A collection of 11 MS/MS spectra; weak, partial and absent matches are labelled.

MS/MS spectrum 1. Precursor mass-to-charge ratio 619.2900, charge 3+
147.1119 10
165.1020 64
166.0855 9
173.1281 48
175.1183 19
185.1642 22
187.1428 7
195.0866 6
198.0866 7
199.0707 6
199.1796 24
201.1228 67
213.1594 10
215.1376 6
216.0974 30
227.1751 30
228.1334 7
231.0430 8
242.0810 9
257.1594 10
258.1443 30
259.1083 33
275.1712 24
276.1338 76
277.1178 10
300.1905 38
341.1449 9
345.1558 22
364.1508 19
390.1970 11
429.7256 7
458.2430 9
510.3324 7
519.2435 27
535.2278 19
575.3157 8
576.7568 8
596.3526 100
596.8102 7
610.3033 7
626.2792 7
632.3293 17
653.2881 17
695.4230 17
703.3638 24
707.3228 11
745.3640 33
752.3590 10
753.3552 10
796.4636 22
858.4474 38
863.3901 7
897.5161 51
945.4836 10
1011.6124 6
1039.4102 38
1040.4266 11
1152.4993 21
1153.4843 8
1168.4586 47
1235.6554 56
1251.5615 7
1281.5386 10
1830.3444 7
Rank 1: FQSIVIGC[Glutathione]ALEDQK (0.90)
Mods: glutathionylation on C8
Molecular formula: C78H126N20O28S2
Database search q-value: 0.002
Species: Homo sapiens
Precursor neutral mass: 1854.848 Da
Matched peaks: y1 = 147.1119 | y2-18 = 257.1594 | y2-17 = 258.1443 | b2-17 = 259.1083 | y2 = 275.1712 | b2 = 276.1338 | int(SIV) = 300.1905 | b3-18 = 345.1558 | y3 = 390.1970 | b4-18 = 458.2430 | y4 = 519.2435 | b5 = 575.3157 | y5 = 632.3293 | y6 = 703.3638 | b8 = 1153.4843 | y8 = 1168.4586 | y9 = 1281.5386

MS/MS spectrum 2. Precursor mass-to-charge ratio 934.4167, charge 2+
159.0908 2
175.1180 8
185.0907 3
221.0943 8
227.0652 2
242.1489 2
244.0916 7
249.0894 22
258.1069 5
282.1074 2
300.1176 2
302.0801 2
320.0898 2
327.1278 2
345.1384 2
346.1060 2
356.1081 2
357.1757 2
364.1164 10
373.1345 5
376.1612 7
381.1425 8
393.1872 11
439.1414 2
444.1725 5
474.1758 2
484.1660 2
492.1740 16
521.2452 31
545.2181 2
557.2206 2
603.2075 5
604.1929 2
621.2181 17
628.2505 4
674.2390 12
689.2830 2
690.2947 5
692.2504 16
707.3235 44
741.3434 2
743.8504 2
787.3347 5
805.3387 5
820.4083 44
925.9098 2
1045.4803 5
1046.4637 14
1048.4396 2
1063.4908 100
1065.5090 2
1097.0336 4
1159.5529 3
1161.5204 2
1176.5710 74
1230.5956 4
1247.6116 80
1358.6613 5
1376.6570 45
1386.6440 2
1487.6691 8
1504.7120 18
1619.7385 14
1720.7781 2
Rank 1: M[Oxidation]TDQEAIQDLWQW[Dioxidation]R (0.90)
Mods: oxidation on M1 and dioxidation on W13
Molecular formula: C80H118N22O28S
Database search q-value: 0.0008
Species: Homo sapiens
Precursor neutral mass: 1866.819 Da
Matched peaks: W immonium = 159.0908 | y1 = 175.1180 | b2-64 = 185.0907 | a2 = 221.0943 | int(IQ) = 242.1489 | int(DQ) = 244.0916 | b2 = 249.0894 | int(QE) = 258.1069 | b3-64 = 300.1176 | int(TDQ-18) = 327.1278 | int(TDQ) = 345.1384 | b3-18 = 346.1060 | int(IQD) = 357.1757 | b3 = 364.1164 | int(DQE) = 373.1345 | y2-17 = 376.1612 | y2 = 393.1872 | int(DQEA) = 444.1725 | b4 = 492.1740 | y3 = 521.2452 | b5-64 = 557.2206 | b5-18 = 603.2075 | b5-17 = 604.1929 | b5 = 621.2181 | b6-64 = 628.2505 | b6-18 = 674.2390 | y4-17 = 690.2947 | b6 = 692.2504 | y4 = 707.3235 | b7-64 = 741.3434 | y11-18^2 = 743.8504 | b7 = 805.3387 | y5 = 820.4083 | p-17^2 = 925.9098 | y7-18 = 1045.4803 | y7-17 = 1046.4637 | y7 = 1063.4908 | y8-17 = 1159.5529 | y8 = 1176.5710 | y9-17 = 1230.5956 | y9 = 1247.6116 | y10 = 1376.6570 | y11 = 1504.7120 | y12 = 1619.7385 | y13 = 1720.7781

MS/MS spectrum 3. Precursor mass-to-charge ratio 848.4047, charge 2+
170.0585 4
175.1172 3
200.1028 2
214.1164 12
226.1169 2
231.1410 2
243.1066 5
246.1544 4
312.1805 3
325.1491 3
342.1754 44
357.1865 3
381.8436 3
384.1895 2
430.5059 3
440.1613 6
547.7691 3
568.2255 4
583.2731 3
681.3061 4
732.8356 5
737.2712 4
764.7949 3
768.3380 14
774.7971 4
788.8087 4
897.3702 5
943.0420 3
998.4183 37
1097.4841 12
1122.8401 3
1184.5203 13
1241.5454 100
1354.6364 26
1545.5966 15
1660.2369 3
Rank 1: VNQIGSVTESLQAC[Cysteinyl]K (0.70); or VNQIGSVTESIQAC[Cysteinyl]K (0.15)
I/L variants: identical fragment masses.
Precursor neutral mass: 1694.795 Da
Matched peaks, assuming the first: int(QA) = 200.1028 | b2 = 214.1164 | int(NQ) = 243.1066 | b3-17 = 325.1491 | b3 = 342.1754 | y3 = 440.1613 | y4 = 568.2255 | y5 = 681.3061 | y13-18^2 = 732.8356 | y6 = 768.3380 | y7 = 897.3702 | y8 = 998.4183 | y9 = 1097.4841 | y10 = 1184.5203 | y11 = 1241.5454 | y12 = 1354.6364

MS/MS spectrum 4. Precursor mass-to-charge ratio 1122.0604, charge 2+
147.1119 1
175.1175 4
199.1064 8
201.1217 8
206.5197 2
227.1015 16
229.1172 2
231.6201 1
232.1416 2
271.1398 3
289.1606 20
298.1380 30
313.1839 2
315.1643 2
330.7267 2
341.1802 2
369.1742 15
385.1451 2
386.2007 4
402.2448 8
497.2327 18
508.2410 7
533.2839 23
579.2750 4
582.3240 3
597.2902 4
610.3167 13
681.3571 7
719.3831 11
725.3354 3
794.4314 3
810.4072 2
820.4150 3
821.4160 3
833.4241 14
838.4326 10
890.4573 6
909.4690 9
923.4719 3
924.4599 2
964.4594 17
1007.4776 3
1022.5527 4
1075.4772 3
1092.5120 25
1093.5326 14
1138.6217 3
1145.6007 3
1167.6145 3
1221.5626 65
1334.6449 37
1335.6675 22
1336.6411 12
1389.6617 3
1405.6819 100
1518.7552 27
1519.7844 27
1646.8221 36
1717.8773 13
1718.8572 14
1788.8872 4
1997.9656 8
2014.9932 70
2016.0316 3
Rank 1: EVPEAAQLALEQMNSVMLGGR (0.99)
Mods: none
Molecular formula: C94H159N27O32S2
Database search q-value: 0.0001
Species: Homo sapiens
Precursor neutral mass: 2242.106 Da
Matched peaks: y1 = 175.1175 | int(PE-28) = 199.1064 | a2 = 201.1217 | int(PE) = 227.1015 | b2 = 229.1172 | y2 = 232.1416 | int(AAQ) = 271.1398 | y3 = 289.1606 | int(PEA) = 298.1380 | int(AQL) = 313.1839 | int(PEAA) = 369.1742 | y4 = 402.2448 | int(PEAAQ) = 497.2327 | b5-18 = 508.2410 | y5 = 533.2839 | b6-18 = 579.2750 | b6 = 597.2902 | int(PEAAQL) = 610.3167 | y7 = 719.3831 | b7 = 725.3354 | b8-18 = 820.4150 | y8 = 833.4241 | b8 = 838.4326 | b9 = 909.4690 | y9 = 964.4594 | b10 = 1022.5527 | y10-17 = 1075.4772 | y10 = 1092.5120 | y11 = 1221.5626 | y12 = 1334.6449 | y13 = 1405.6819 | y14 = 1518.7552 | y15 = 1646.8221 | y16 = 1717.8773 | y17 = 1788.8872 | y19-17 = 1997.9656 | y19 = 2014.9932

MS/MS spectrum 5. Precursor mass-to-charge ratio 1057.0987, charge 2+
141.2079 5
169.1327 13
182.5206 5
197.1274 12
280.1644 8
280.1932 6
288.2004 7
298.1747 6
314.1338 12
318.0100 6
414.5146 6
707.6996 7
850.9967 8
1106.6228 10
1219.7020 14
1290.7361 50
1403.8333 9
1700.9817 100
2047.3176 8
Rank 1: TDPVPVTIALDSLSW[Trp->Kynurenin]LLLR (0.35); or something unlisted (0.65)
Precursor neutral mass: 2112.183 Da
Matched peaks: int(PV-28) = 169.1327 | int(PV) = 197.1274 | int(PVT-18) = 280.1644 | y2 = 288.2004 | int(PVT) = 298.1747 | b3 = 314.1338 | y15^2 = 850.9967 | y9 = 1106.6228 | y10 = 1219.7020 | y11 = 1290.7361 | y12 = 1403.8333 | y15 = 1700.9817

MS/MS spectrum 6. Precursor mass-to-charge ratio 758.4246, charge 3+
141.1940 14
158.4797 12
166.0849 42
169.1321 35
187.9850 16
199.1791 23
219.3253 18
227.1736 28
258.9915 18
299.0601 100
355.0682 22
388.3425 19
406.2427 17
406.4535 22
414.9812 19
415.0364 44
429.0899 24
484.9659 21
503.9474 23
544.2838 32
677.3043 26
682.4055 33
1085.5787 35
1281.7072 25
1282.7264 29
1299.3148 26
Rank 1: IIVENLFYPVTLDVLHQIF (0.90)
Mods: none
Molecular formula: C111H169N23O28
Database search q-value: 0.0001
Species: Homo sapiens
Precursor neutral mass: 2272.252 Da
Matched peaks: y1 = 166.0849 | a2 = 199.1791 | b2 = 227.1736 | y4 = 544.2838 | b6 = 682.4055 | y9 = 1085.5787 | y11 = 1281.7072

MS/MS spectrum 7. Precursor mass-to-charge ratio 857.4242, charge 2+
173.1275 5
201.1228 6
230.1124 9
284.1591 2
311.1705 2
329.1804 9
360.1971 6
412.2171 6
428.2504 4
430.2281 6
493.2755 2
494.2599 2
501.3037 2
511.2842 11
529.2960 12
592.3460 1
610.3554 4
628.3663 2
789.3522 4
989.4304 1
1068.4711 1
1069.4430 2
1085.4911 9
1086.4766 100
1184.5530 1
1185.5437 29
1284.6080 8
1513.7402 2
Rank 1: TVTQVVPAEGQEN[Deamidated]GQR (0.80); or something unlisted (0.20)
Precursor neutral mass: 1712.834 Da
Matched peaks: a2 = 173.1275 | b2 = 201.1228 | int(TQ) = 230.1124 | b3-18 = 284.1591 | int(VTQ-18) = 311.1705 | int(VTQ) = 329.1804 | y3 = 360.1971 | b4-18 = 412.2171 | int(VTQV) = 428.2504 | b4 = 430.2281 | a5 = 501.3037 | b5-18 = 511.2842 | b5 = 529.2960 | b6-18 = 610.3554 | b6 = 628.3663 | y7 = 789.3522 | y9 = 989.4304 | y10-18 = 1068.4711 | y10-17 = 1069.4430 | y10 = 1086.4766 | y11 = 1185.5437 | y12 = 1284.6080

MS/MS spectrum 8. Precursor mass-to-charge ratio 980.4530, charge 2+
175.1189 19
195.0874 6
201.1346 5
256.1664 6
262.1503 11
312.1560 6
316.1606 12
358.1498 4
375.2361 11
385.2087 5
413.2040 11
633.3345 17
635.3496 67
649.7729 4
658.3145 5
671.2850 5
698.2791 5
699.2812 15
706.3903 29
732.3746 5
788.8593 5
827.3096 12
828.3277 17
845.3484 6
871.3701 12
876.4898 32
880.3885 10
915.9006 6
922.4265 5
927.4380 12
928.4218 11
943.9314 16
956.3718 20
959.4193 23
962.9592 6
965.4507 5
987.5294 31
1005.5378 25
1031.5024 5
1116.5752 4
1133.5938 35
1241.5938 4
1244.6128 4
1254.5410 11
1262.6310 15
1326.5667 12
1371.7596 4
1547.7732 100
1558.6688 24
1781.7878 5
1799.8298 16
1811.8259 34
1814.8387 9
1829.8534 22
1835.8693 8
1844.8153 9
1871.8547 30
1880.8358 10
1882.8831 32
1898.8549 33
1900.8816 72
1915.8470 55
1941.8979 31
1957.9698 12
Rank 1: AALELFEQEGLAPYLSR with an iron(III) ion in place of three protons (+52.911 Da); the site is not settled (0.90)
Species: Escherichia coli
Precursor neutral mass: 1958.891 Da
Matched peaks: y1 = 175.1189 | b3 = 256.1664 | y2 = 262.1503 | y3 = 375.2361 | y5 = 635.3496 | b6 = 698.2791 | y6 = 706.3903 | b7 = 827.3096 | y8 = 876.4898 | y9-18 = 987.5294 | y9 = 1005.5378 | y10-17 = 1116.5752 | y10 = 1133.5938 | y11-18 = 1244.6128 | b11 = 1254.5410 | y11 = 1262.6310 | y15-18 = 1799.8298 | y16-17 = 1871.8547

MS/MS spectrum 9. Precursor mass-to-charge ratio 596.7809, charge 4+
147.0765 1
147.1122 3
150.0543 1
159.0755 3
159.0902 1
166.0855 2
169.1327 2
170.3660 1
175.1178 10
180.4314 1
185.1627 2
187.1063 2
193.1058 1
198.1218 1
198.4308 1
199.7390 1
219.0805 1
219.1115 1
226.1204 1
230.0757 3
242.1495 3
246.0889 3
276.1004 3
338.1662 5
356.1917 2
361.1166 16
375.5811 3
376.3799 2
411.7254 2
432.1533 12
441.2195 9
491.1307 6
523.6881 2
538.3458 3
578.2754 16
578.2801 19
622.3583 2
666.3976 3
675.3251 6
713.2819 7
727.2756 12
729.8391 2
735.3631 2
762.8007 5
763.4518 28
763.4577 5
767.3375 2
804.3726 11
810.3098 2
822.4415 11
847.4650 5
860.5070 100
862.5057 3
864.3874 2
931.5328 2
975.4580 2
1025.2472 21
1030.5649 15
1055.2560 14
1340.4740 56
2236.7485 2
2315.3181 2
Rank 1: CPH[Oxidation]HERCSDSDGLAPPQHLIR (0.15); or CPHH[Oxidation]ERCSDSDGLAPPQHLIR (0.15); or CP[Oxidation]HHERCSDSDGLAPPQHLIR (0.10); or something unlisted (0.60)
The fragments leave the site open.
Precursor neutral mass: 2383.094 Da
Matched peaks, assuming the first: y1 = 175.1178 | int(GLA) = 242.1495 | y4 = 538.3458 | y5 = 666.3976 | b13^2 = 727.2756 | b14^2 = 762.8007 | y6 = 763.4577 | y7 = 860.5070 | y8 = 931.5328 | b12 = 1340.4740

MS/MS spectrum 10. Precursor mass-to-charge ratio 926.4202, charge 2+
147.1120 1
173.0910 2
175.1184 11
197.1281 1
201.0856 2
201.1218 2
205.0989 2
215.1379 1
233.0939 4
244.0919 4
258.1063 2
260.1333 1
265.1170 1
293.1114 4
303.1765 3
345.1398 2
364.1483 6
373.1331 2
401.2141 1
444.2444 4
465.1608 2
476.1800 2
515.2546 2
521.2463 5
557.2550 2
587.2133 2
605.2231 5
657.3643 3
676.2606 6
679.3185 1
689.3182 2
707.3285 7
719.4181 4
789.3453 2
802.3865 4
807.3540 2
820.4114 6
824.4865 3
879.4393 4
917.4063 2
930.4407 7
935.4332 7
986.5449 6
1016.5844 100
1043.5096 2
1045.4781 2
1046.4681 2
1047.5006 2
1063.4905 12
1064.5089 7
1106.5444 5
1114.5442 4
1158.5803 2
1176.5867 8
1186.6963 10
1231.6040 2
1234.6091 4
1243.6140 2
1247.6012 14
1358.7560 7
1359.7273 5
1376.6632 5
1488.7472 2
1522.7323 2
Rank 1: MTDQEAIQDLWQW[Dioxidation]R (0.85); or something unlisted (0.15)
Mods: dioxidation on W13
Molecular formula: C80H118N22O27S
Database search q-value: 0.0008
Species: Homo sapiens
Precursor neutral mass: 1850.826 Da
Matched peaks: y1 = 175.1184 | a2 = 205.0989 | b2 = 233.0939 | int(TDQ) = 345.1398 | int(DQE) = 373.1331 | b4 = 476.1800 | y3 = 521.2463 | b5-18 = 587.2133 | b5 = 605.2231 | b6 = 676.2606 | y4-18 = 689.3182 | y4 = 707.3285 | b7 = 789.3453 | y5 = 820.4114 | b8 = 917.4063 | y6 = 935.4332 | y7-18 = 1045.4781 | y7-17 = 1046.4681 | y7 = 1063.4905 | y8-18 = 1158.5803 | y8 = 1176.5867 | y9 = 1247.6012 | y10 = 1376.6632

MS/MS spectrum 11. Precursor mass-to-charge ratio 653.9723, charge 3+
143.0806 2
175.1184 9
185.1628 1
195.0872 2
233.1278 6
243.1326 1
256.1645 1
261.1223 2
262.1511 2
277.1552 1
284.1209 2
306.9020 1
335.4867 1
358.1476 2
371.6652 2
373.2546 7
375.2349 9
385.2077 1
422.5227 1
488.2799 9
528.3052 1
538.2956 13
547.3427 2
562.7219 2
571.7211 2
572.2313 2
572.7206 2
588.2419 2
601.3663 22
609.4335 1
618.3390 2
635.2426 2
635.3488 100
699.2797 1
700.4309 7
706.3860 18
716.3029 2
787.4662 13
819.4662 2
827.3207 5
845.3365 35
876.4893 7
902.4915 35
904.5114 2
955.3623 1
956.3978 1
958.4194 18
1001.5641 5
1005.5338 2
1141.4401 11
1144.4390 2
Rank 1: AALELFEQEGLAPYLSR with an iron(III) ion in place of three protons (+52.911 Da) (unlocalised) (0.90)
Species: Escherichia coli
Precursor neutral mass: 1958.895 Da
Matched peaks: b2 = 143.0806 | y1 = 175.1184 | int(PY-28) = 233.1278 | int(LE) = 243.1326 | b3 = 256.1645 | int(PY) = 261.1223 | y2 = 262.1511 | int(YL) = 277.1552 | y3 = 375.2349 | b4 = 385.2077 | y4 = 538.2956 | y5 = 635.3488 | y6 = 706.3860 | y7 = 819.4662 | b7 = 827.3207 | y8 = 876.4893 | b8 = 955.3623 | y9 = 1005.5338 | b10 = 1141.4401

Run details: The sample analysed here came from Homo sapiens. Protease: trypsin. MS/MS acquired on Q Exactive. Multiply charged fragments may be listed at their singly charged m/z, since the data were charge-deconvoluted.